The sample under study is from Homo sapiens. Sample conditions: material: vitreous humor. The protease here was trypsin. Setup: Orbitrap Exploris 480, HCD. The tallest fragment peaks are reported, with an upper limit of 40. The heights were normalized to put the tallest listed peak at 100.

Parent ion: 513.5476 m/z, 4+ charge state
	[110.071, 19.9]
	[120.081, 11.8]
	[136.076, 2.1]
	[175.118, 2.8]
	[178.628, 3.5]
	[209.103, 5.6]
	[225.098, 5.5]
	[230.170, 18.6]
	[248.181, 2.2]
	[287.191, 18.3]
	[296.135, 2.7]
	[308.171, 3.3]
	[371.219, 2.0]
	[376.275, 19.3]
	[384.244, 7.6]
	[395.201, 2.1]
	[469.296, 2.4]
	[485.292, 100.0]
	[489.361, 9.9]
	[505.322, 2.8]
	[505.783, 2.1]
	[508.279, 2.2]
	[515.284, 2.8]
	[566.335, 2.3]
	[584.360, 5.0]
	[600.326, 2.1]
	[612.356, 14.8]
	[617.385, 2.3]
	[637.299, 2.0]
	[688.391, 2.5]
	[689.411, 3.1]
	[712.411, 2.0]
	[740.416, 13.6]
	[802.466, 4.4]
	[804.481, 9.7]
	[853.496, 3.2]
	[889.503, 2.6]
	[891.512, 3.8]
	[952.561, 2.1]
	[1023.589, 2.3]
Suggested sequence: (+229.16)-GPEVQLVAHSPW(+31.99)LK(+229.16)
Certainty: strong, 90%
Modified residues: a TMT 6/10/11-plex tag on the N-terminus, dioxidation on W12 and a TMT 6/10/11-plex tag on K14
Theoretical neutral mass: 2050.1617 Da
Error: -0.2 ppm
Share of listed intensity explained: 82%
Bonds covered: 10 of 13
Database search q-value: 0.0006
Observed mass: 2050.161 Da
Order taken from the database: E3-V4, A8-H9, P11-W12
Annotation: 110.071 (immonium H), 209.103 (int AH), 225.098 (int HS), 230.170 (intact tag), 287.191 (b1), 296.135 (int AHS), 308.171 (int VAH), 376.275 (y1), 384.244 (b2), 395.201 (int VAHS), 485.292 (a3), 489.361 (y2), 505.783 (y6-H2O++), 584.360 (a4), 612.356 (b4), 740.416 (b5), 804.481 (y4), 853.496 (b6), 891.512 (y5), 952.561 (b7)